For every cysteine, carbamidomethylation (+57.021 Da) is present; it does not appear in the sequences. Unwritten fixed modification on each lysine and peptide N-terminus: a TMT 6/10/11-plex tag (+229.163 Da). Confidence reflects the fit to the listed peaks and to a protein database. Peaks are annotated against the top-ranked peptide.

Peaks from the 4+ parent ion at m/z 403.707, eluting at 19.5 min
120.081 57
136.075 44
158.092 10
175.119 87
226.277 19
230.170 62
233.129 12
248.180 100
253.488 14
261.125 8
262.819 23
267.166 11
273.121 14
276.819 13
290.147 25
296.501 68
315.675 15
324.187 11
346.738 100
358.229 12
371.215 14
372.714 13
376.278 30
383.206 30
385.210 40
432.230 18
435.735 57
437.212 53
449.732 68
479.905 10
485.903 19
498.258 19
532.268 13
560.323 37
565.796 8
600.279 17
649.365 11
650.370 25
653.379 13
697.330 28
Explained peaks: 175.119 is y1 +R, 290.147 is y2 +D, 437.212 is y3 +F, 600.279 is y4 +Y, 697.330 is y5 +P, 315.675 is b3^2 +ERD, 262.819 is b4^3 +R, 479.905 is b9^3, 158.092 is y1-NH3, 273.121 is y2-NH3, 385.210 is b4-NH3^2, 449.732 is b5-NH3^2, 498.258 is b6-NH3^2, 233.129 is int PY-CO, 261.125 is int PY, 383.206 is int REP, 120.081 is F immonium, 136.075 is Y immonium, 230.170 is cleaved tag
Best hit: ERDREPYFDR, 0.99
Monoisotopic mass: 1610.8004 Da | Share of listed intensity explained: 51% | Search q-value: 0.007 | Precursor neutral mass: 1610.799 Da

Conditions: Biological source: Homo sapiens. Experimental condition: strain: SaOS-2; material: osteosarcoma cells; tmt mix: MST4 overexpression and empty vector control, three replicates each. Protease used: trypsin. MS instrument: Orbitrap Fusion | fragmentation: HCD.